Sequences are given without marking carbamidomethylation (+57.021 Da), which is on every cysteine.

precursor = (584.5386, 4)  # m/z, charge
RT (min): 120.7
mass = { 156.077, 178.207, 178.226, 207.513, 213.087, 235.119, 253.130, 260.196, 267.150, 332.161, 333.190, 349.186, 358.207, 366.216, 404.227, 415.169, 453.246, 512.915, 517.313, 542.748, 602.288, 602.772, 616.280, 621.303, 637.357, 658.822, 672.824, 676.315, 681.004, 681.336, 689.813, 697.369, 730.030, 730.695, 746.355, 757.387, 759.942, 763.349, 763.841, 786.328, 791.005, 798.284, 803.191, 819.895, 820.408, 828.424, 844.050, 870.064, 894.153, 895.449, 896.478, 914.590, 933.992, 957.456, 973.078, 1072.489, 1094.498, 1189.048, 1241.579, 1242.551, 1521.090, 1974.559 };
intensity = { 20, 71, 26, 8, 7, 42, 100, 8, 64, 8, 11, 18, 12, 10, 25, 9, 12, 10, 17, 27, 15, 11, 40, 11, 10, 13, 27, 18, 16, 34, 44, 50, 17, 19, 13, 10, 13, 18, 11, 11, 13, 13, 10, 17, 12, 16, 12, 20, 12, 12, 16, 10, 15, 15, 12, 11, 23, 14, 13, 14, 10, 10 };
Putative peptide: FFAREPQDSYHFLPFSLPH
Probability correct: 99%
Mods: none
Explained intensity: 40%
Cleavage: one end was not made by the enzyme
Interpreted peaks:
y1	156.077
y2-H2O	235.119
y2	253.130
a2	267.150
PFS internal	332.161
y6²⁺	349.186
y3	366.216
y4	453.246
y17³⁺	681.004
y17³⁺ isotope	681.336
b11²⁺	689.813
y6	697.369
y18³⁺	730.030
b12²⁺	763.349
b13²⁺	819.895
b10	1241.579

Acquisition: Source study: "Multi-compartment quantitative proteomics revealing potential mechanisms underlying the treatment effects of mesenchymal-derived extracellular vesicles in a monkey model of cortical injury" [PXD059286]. This sample is of Macaca mulatta origin. Sample details: material: depleted plasma; health: cortical injury of primary motor cortex; time: 14 days after injury (before second infusion). Digest: trypsin. The instrument was Orbitrap Fusion Lumos, and the fragmentation method was HCD.